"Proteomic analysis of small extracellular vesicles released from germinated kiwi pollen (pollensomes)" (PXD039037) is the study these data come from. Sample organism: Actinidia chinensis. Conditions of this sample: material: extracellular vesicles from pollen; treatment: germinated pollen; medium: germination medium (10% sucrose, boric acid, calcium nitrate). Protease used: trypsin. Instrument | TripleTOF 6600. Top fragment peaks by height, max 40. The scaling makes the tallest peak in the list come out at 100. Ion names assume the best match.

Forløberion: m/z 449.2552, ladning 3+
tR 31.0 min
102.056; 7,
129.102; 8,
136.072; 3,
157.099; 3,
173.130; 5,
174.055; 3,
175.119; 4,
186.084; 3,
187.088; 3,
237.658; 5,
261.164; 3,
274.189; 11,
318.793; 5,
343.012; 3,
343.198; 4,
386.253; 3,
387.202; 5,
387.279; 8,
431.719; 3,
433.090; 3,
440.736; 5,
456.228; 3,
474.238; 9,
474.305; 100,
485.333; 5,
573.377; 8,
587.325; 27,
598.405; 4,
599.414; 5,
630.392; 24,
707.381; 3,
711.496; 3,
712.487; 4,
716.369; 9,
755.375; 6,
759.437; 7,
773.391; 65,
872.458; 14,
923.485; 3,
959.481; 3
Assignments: 175.119 -> y(1) +R, 274.189 -> y(2) +V, 474.305 -> y(4) +SI, 237.658 -> y(4)^2, 573.377 -> y(5) +V, 630.392 -> y(6) +G, 759.437 -> y(7) +E, 343.198 -> b(3) +KVD, 474.238 -> b(4) +M, 587.325 -> b(5) +L, 716.369 -> b(6) +E, 773.391 -> b(7) +G, 387.202 -> b(7)^2, 872.458 -> b(8) +V, 959.481 -> b(9) +S, 456.228 -> b(4)-H2O, 755.375 -> b(7)-H2O, 129.102 -> internal GV-CO, 157.099 -> internal GV, 102.056 -> imm E
Peptide: KVDMLEGVSIVR [0.99]
Mods: none
Chemical formula: C58H104N16O18S
Bond coverage: 9 of 11
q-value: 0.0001
Species: Actinidia chinensis
Observed mass: 1344.744 Da